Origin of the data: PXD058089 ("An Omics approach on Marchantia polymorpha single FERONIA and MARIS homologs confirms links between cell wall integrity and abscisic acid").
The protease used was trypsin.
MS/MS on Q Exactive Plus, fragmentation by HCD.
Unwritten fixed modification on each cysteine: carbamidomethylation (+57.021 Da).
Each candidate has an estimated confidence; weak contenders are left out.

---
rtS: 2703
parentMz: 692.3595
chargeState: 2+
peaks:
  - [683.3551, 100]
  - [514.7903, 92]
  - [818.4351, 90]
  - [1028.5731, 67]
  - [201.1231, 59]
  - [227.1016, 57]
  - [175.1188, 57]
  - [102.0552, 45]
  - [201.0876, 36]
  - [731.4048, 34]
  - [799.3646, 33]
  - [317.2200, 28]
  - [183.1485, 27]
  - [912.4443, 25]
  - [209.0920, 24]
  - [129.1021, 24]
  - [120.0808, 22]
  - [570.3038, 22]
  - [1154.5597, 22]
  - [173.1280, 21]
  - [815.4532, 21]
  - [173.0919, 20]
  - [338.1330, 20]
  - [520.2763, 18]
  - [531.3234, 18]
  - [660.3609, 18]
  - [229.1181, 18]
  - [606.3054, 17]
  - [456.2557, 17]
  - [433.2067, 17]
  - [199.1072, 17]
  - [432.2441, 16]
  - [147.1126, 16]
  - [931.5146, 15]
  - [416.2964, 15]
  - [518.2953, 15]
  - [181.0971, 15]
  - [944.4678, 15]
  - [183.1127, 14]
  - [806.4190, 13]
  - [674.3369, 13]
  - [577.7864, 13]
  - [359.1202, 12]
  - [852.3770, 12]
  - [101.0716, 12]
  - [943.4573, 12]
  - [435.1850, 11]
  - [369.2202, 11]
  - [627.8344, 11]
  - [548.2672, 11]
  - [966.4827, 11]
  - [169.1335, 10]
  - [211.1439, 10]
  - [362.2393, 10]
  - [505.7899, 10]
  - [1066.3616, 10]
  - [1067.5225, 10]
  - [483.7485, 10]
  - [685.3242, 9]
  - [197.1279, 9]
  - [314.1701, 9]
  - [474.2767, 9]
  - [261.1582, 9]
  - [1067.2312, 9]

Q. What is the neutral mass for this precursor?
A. Result 1382.704 Da; calc: (m/z − 1.00728) × 2.

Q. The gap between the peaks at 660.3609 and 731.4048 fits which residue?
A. Here the gap is 71.0439, a match for alanine (A) with its residue mass of 71.0371.

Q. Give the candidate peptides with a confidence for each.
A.
1. EPEPLSAEDIKR - 99%

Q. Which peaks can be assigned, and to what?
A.
102.0552 → a1+
173.0919 → internal AE-CO
173.1280 → internal LS-CO
175.1188 → y1+
183.1127 → internal LS-H2O
183.1485 → internal PL-CO
199.1072 → a2+
201.0876 → internal AE
201.1231 → internal LS
209.0920 → b2-H2O+
211.1439 → internal PL
227.1016 → b2+
229.1181 → internal DI
338.1330 → b3-H2O+
416.2964 → y3+
435.1850 → b4-H2O+
505.7899 → y9-H2O++
514.7903 → y9++
531.3234 → y4+
548.2672 → b5-H2O+
570.3038 → y10-H2O++
627.8344 → y11++
660.3609 → y5+
683.3551 → precursor-H2O++
731.4048 → y6+
818.4351 → y7+
931.5146 → y8+
1028.5731 → y9+

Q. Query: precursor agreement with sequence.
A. Calculated m/z 692.3594 implies an error of +0.2 ppm.

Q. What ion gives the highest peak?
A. The peak at m/z 683.3551 comes from precursor-H2O++, that is, the whole peptide after loss of water.

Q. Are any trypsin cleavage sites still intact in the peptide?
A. Missed cleavages: 1; C-terminal to K11.